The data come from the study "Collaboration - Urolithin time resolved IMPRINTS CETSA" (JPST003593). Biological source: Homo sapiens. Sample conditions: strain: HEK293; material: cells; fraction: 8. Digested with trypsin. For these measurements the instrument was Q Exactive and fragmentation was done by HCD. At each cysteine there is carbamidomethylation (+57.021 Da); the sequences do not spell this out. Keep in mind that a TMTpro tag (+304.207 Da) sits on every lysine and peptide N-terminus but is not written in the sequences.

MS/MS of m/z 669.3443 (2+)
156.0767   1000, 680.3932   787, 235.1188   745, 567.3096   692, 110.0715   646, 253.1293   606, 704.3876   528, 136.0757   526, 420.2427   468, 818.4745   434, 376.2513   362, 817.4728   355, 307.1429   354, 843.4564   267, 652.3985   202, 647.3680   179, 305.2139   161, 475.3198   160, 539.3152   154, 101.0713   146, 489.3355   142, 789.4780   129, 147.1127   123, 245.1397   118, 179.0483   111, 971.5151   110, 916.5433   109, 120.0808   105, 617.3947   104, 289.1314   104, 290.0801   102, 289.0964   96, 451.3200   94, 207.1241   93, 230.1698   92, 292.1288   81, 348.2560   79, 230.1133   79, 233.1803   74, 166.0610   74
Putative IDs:
- DFIYQNPH (secure, 99%)
Formula: C56[13C]7H89N13[15N]2O17
Theoretical neutral mass: 1336.6736 Da
Error: +0.3 ppm
Share of listed intensity explained: 62%
Bonds covered: 7 of 7
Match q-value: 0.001
From protein: Protein arginine N-methyltransferase 3 (PRMT3, O60678)
Position in protein: 245-252
Termini: one end was not made by the enzyme
Residues whose order the peaks leave open: none
Marked peaks:
m/z 101.0713: imm(Q)
m/z 110.0715: imm(H)
m/z 120.0808: imm(F)
m/z 136.0757: imm(Y)
m/z 156.0767: y1
m/z 235.1188: y2-H2O
m/z 253.1293: y2
m/z 292.1288: int YQ
m/z 305.2139: whole tag
m/z 420.2427: b1
m/z 539.3152: a2
m/z 567.3096: b2
m/z 652.3985: a3
m/z 680.3932: b3
m/z 843.4564: b4
m/z 971.5151: b5